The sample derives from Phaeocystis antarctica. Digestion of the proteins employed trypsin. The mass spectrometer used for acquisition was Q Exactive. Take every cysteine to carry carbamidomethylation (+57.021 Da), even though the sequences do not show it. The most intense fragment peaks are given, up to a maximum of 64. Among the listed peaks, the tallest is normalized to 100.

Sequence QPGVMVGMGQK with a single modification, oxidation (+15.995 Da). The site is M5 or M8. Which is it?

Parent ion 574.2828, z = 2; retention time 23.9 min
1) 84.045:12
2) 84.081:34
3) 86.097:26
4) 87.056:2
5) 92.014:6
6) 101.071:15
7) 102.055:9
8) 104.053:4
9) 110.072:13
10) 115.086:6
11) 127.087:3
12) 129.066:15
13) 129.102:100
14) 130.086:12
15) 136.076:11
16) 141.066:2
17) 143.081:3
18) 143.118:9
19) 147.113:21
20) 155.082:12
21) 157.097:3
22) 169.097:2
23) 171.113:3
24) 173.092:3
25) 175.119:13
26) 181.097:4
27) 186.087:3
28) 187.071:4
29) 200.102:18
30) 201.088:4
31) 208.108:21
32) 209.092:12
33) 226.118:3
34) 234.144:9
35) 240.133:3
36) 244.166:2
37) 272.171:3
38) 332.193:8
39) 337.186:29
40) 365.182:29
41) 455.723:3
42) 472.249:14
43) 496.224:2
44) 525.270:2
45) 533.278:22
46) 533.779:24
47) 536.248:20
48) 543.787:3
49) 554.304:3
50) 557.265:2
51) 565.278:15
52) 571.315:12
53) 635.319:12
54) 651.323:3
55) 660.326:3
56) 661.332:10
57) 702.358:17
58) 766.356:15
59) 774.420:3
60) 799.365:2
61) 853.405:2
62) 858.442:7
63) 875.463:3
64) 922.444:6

M8 bears the modification, and the peptide is QPGVMVGM(ox)GQK. Judged by y5 at 536.248 and y6 at 635.319, the fit is to M8 and not to M5.

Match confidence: firm, 99%
Interpreted peaks:
imm Q-17 84.045
imm K-17 84.081
a1 101.071
imm M 104.053
y1-18 129.102
y1-17 130.086
y1 147.113
b2-18 208.108
b2-17 209.092
b2 226.118
y3 332.193
b4-17 365.182
y5-64 472.249
b5-17 496.224
y5 536.248
prec-18^2 565.278
y6 635.319
b7-18 651.323
y7-64 702.358
y7 766.356
y9 922.444